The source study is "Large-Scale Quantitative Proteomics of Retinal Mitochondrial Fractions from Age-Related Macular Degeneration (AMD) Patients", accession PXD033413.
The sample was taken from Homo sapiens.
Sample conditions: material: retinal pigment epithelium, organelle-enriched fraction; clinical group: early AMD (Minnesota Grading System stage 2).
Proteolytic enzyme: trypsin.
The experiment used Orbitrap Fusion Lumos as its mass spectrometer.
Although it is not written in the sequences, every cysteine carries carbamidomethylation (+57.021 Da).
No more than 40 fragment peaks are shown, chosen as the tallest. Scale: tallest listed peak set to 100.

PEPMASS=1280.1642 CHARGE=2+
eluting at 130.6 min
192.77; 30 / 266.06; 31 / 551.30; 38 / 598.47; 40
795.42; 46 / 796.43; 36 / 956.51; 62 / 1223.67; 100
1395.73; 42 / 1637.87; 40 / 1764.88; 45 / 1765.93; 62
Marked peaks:
956.51,y8+
1223.67,y11+
1395.73,y13+
1764.88,y17+
551.30,b6+
795.42,b8+
Suggested sequence: AATHGLMLGALQGDGPLPAELEELR
Estimated confidence: 60%
Close rivals: none close